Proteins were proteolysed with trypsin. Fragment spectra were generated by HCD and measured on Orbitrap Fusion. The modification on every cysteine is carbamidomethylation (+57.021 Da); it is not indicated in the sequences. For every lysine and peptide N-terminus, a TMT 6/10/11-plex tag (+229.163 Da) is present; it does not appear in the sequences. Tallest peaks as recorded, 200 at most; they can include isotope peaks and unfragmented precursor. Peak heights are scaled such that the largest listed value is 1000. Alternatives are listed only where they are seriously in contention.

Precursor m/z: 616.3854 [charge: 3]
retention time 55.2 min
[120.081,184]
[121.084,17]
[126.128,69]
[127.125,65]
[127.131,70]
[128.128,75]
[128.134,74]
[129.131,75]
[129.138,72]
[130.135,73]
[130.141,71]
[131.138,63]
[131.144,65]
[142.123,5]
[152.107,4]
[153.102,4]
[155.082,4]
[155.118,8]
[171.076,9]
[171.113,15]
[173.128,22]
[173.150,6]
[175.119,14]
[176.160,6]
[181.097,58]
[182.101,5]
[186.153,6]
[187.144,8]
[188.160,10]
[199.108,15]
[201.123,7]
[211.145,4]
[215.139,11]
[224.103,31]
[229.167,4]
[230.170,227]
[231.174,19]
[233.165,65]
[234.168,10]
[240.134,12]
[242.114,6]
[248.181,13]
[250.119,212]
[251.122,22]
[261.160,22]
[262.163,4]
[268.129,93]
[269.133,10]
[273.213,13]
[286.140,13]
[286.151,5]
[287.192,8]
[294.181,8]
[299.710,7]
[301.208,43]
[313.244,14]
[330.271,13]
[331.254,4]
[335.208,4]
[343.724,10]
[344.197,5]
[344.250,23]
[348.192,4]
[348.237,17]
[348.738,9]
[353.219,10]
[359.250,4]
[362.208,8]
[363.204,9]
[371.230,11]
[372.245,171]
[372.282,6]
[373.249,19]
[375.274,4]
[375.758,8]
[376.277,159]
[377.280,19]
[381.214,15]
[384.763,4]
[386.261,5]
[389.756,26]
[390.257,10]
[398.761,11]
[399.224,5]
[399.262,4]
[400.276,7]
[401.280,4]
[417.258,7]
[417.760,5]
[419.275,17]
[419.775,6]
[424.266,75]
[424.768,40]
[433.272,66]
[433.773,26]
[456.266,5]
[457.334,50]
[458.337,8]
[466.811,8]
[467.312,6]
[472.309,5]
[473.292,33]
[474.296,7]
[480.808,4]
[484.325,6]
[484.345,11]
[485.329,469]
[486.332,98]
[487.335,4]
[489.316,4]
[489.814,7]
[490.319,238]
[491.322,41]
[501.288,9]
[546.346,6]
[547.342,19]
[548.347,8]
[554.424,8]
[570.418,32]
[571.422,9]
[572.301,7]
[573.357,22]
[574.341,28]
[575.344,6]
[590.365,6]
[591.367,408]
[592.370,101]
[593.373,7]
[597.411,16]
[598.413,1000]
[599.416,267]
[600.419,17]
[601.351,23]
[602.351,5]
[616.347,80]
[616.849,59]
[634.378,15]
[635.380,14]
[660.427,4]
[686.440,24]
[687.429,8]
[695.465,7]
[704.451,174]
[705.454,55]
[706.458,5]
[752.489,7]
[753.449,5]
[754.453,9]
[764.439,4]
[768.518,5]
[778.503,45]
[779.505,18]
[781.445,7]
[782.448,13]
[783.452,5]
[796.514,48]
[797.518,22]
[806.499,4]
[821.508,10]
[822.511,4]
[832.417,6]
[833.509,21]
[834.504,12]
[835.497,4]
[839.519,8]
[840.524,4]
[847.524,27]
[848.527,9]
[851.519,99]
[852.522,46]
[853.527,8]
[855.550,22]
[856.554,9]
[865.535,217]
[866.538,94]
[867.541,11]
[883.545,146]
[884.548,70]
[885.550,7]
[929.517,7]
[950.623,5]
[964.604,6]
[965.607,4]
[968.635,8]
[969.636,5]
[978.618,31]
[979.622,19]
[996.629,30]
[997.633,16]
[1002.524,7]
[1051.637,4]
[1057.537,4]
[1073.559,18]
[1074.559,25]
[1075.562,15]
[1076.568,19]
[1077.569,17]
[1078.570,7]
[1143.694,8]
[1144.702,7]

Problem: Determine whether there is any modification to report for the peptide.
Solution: No, none to report.

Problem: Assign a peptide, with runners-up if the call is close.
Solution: AAILPTSIFLTNK
Assignment confidence: high, 99%
Close rivals: none found

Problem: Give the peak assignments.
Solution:
y1: 376.277
y2: 490.319
y3: 591.367
y4: 704.451
y5: 851.519
y6: 964.604
y7: 1051.637
b1: 301.208
b2: 372.245
b3: 485.329
b4: 598.413
b5: 695.465
b6: 796.514
b7: 883.545
b8: 996.629
b9: 1143.694
y1-NH3: 359.250
y2-H2O: 472.309
y2-NH3: 473.292
y3-H2O: 573.357
y3-NH3: 574.341
y4-H2O: 686.440
y4-NH3: 687.429
y4-H2O 2+: 343.724
y5-H2O: 833.509
y5-H2O 2+: 417.258
b6-H2O: 778.503
b7-H2O: 865.535
b8-H2O: 978.618
a1: 273.213
a2: 344.250
a3: 457.334
a4: 570.418
a6: 768.518
a7: 855.550
a8: 968.635
internal-PT-CO: 171.113
internal-SI-CO: 173.128
internal-PT-H2O: 181.097
internal-LT-CO: 187.144
internal-PT: 199.108
internal-SI: 201.123
internal-LP: 211.145
internal-LT: 215.139
internal-IF-CO: 233.165
internal-IF: 261.160
internal-PTS-H2O: 268.129
internal-PTS: 286.140
internal-FLT-H2O: 344.197
internal-SIF: 348.192
internal-FLT: 362.208
internal-LPTS: 399.224
immonium F: 120.081
whole tag: 230.170
tag reporter: 126.128
tag reporter: 127.125
tag reporter: 127.131
tag reporter: 128.128
tag reporter: 128.134
tag reporter: 129.131
tag reporter: 129.138
tag reporter: 130.135
tag reporter: 130.141
tag reporter: 131.138
tag reporter: 131.144
immonium F isotope: 121.084
internal-PT-H2O isotope: 182.101
whole tag isotope: 231.174
internal-IF-CO isotope: 234.168
internal-IF isotope: 262.163
internal-PTS-H2O isotope: 269.133
b2 isotope: 373.249
y1 isotope: 377.280
y5-H2O 2+ isotope: 417.760
a3 isotope: 458.337
y2-NH3 isotope: 474.296
b3 isotope: 486.332
b3 2nd isotope: 487.335
y2 isotope: 491.322
a4 isotope: 571.422
y3-NH3 isotope: 575.344
y3 isotope: 592.370
y3 2nd isotope: 593.373
b4 isotope: 599.416
b4 2nd isotope: 600.419
y4 isotope: 705.454
y4 2nd isotope: 706.458
b6-H2O isotope: 779.505
b6 isotope: 797.518
y5 isotope: 852.522
y5 2nd isotope: 853.527
a7 isotope: 856.554
b7-H2O isotope: 866.538
b7-H2O 2nd isotope: 867.541
b7 isotope: 884.548
b7 2nd isotope: 885.550
y6 isotope: 965.607
a8 isotope: 969.636
b8-H2O isotope: 979.622
b8 isotope: 997.633
b9 isotope: 1144.702

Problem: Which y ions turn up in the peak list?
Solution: y1, y2, y3, y4, y5, y6 and y7.

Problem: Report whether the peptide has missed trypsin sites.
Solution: None were missed.

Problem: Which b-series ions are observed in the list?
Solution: b1, b2, b3, b4, b5, b6, b7, b8 and b9.